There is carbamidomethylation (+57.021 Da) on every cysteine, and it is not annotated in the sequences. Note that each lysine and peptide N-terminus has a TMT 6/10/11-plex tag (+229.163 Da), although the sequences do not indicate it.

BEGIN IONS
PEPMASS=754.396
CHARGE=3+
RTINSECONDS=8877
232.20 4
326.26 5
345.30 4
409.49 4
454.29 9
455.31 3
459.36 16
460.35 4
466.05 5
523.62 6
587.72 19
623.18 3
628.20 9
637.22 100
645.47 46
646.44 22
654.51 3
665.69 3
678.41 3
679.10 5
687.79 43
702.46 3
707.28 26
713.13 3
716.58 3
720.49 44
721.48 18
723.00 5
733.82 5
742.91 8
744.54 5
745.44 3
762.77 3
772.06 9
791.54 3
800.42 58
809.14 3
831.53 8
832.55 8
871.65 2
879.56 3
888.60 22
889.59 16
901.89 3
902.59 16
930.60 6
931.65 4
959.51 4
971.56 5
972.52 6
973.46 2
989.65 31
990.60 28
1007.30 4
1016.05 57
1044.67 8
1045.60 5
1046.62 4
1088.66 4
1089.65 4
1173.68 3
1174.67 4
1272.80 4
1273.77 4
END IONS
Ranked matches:
- SSTSQPLDQVTGSVWNLGR: 0.99
Modifications: only the fixed ones | Chemical formula: C94[13C]4H158N27[15N]O33 | Theoretical neutral mass: 2260.1651 Da | Bond coverage: 12 of 18 | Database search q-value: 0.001 | Source protein: Methylmalonyl-CoA epimerase, mitochondrial (MCEE, Q96PE7) | Cleavage: one end was not made by the enzyme | Stretches of unproven order: S1-Q5, D8-Q9, G18-R19
Matched peaks: 232.20 (y2), 345.30 (y3), 459.36 (y4), 645.47 (y5), 744.54 (y6), 831.53 (y7), 888.60 (y8), 989.65 (y9), 1088.66 (y10), 723.00 (y13^2), 720.49 (b5), 930.60 (b7), 1173.68 (b9), 587.72 (b9^2), 1272.80 (b10), 637.22 (b10^2), 687.79 (b11^2), 809.14 (b14^2), 971.56 (y9-18), 702.46 (b5-18), 628.20 (b10-18^2), 678.41 (b11-18^2), 707.28 (b12-18^2), 460.35 (y4 iso1), 646.44 (y5 iso1), 721.48 (b5 iso1), 889.59 (y8 iso1), 931.65 (b7 iso1)

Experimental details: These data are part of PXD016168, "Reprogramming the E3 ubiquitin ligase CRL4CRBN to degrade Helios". Source organism: Homo sapiens. Experimental condition: run type: fraction series; strain: Jurkat; material: cells; health: T-cell acute lymphoblastic leukemia cell line; time: 4 hours; tmt channels: vehicle (DMSO) x3, ALV1 1 µM, ALV2 1 µM; fraction: 11. Digestion enzyme: trypsin. Instrument: Orbitrap Fusion Lumos, CID. Fragment tolerance: 0.5 m/z.